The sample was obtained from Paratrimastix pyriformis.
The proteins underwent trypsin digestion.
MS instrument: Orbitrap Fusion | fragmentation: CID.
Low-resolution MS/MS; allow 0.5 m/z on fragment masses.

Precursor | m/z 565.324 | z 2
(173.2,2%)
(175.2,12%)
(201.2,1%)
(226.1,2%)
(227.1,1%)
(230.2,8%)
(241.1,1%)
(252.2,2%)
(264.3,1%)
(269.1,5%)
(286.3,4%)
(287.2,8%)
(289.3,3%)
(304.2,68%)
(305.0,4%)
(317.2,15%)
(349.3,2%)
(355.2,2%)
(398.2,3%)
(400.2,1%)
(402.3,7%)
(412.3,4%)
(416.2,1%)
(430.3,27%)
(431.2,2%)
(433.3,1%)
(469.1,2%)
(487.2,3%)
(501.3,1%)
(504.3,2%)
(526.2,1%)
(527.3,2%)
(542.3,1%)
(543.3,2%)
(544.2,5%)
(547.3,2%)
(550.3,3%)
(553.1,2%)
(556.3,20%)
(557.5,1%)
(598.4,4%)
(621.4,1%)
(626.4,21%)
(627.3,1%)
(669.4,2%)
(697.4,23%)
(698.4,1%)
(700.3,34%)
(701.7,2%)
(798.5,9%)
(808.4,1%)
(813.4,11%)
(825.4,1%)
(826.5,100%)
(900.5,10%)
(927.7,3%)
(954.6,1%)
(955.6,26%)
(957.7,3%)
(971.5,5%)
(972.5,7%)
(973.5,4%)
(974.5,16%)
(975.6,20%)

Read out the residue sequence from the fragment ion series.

The neutral mass is 1128.633 Da for the 2+ precursor at m/z 565.324.

The y series goes from the C-terminus, and its starting value is water plus a proton (19.018):
y1 175.2: +156.2 = R
y2 304.2: +129.0 = E
y4 504.3: +200.1 = a mass that would fit A + E, or L/I + S, or T + V
y6 700.3: +196.0 = a mass that would fit P + V
y7 813.4: +113.1 = L/I
MH+ - last y ion: 316.2 = S with the terminal +229.16

b series, N-terminal residue first, counted from a proton (1.007):
b1 317.2: +316.2 = S with the terminal +229.16
b2 430.3: +113.1 = L/I
b3 527.3: +97.0 = P
b4 626.4: +99.1 = V
b5 697.4: +71.0 = A
b6 826.5: +129.1 = E
b7 955.6: +129.1 = E
Step from the last b ion to MH+ less water: 156.0 = R

The assignment is [TMT6plex]-SLPVAEER, and calculation gives its mass as 1128.634 Da. Caveat: nothing in these steps tells L from I.

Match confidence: 0.99
Fragment matches: 175.2 [y1] | 304.2 [y2] | 504.3 [y4] | 700.3 [y6] | 813.4 [y7] | 317.2 [b1] | 430.3 [b2] | 527.3 [b3] | 626.4 [b4] | 697.4 [b5] | 826.5 [b6] | 955.6 [b7] | 286.3 [y2-18] | 287.2 [y2-17] | 487.2 [y4-17] | 398.2 [y7-18^2+] | 412.3 [b2-18] | 289.3 [a1] | 402.3 [a2] | 598.4 [a4] | 798.5 [a6] | 556.3 [precursor-18^2+] | 431.2 [b2 iso1] | 627.3 [b4 iso1] | 698.4 [b5 iso1]